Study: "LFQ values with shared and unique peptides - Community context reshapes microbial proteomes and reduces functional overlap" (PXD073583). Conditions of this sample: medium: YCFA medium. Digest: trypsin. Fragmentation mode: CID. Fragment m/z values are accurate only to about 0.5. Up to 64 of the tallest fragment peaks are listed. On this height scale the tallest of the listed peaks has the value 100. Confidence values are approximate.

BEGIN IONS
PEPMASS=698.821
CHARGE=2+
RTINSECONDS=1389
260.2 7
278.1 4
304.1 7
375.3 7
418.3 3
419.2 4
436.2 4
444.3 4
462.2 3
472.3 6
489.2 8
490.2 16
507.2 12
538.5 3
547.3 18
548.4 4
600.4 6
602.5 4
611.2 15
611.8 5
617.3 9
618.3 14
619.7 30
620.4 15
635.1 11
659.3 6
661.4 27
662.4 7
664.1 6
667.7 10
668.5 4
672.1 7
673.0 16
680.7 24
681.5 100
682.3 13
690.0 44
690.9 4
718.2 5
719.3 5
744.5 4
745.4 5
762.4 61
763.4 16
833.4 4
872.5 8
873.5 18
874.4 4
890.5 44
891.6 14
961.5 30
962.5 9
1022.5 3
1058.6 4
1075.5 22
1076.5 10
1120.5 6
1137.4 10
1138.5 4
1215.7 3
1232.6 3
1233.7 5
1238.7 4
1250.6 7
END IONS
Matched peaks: y2 (260.2), y3 (375.3), y5 (547.3), y6 (661.4), y7 (762.4), y8 (890.5), y9 (961.5), y10 (1075.5), y11 (1238.7), y11^2+ (619.7), b4 (436.2), b5 (507.2), b10 (1022.5), b11 (1137.4), b12 (1250.6), y7-18 (744.5), y7-17 (745.4), y8-18 (872.5), y8-17 (873.5), b3-18 (304.1), b4-18 (418.3), b4-17 (419.2), b5-18 (489.2), b6-18 (617.3), b6-17 (618.3), b7-17 (719.3), b8-17 (833.4), b11-17 (1120.5), b12-18 (1232.6), b5-17 or y4 (490.2), precursor-18^2+ (690.0), y5 isotope (548.4), y6 isotope (662.4), y7 isotope (763.4), y8-17 isotope (874.4), y8 isotope (891.6), y9 isotope (962.5), y10 isotope (1076.5), b11 isotope (1138.5)
Proposed peptide: GTYNAQTNGDDLK
Est. probability: 99%
Bonds covered: 10 of 12
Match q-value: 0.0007
Protein's organism: Butyrivibrio fibrisolvens
Precursor neutral mass: 1395.627 Da